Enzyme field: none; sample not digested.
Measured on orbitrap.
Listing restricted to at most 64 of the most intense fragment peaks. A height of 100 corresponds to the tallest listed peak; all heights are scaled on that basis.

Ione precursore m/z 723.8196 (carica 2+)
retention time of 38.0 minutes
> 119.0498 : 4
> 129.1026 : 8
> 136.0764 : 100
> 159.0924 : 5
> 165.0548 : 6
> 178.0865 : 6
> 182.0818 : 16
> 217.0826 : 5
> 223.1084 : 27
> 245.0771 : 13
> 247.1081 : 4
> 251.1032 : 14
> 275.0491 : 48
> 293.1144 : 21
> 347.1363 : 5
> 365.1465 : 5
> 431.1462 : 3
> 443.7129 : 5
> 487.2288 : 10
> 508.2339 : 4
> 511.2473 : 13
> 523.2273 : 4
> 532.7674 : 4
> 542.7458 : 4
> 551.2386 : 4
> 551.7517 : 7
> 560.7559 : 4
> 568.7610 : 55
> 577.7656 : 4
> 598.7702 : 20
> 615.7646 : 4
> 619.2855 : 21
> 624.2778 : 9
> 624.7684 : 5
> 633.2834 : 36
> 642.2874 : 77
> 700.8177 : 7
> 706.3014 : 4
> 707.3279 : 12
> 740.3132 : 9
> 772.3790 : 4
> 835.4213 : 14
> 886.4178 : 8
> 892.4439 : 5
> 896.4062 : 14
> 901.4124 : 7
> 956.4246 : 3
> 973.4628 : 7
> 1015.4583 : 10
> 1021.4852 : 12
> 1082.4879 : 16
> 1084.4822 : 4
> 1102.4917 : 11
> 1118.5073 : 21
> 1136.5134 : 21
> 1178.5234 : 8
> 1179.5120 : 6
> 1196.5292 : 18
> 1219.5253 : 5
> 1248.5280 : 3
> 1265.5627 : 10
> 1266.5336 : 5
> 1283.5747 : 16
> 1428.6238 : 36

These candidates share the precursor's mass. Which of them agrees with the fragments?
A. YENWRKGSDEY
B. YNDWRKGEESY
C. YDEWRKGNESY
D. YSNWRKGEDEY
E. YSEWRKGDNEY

Answer D: YSNWRKGEDEY. Per candidate, the matched b and y ions number 11 for A, 6 for B, 6 for C, 19 for D and 10 for E.

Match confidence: firm
Peak labels:
immonium Y	136.0764
immonium W	159.0924
y1	182.0818
int ED-28	217.0826
a2	223.1084
int ED	245.0771
b2	251.1032
y2-18	293.1144
b3-18	347.1363
b3	365.1465
b8^2+	511.2473
b9^2+	568.7610
y9^2+	598.7702
b10-18^2+	624.2778
b10-17^2+	624.7684
b10^2+	633.2834
y10^2+	642.2874
b5	707.3279
y6	740.3132
b6	835.4213
b7	892.4439
y7	896.4062
b8	1021.4852
y8	1082.4879
b9-18	1118.5073
b9	1136.5134
y9-18	1178.5234
y9-17	1179.5120
y9	1196.5292
b10-17	1248.5280
b10	1265.5627
y10-17	1266.5336
y10	1283.5747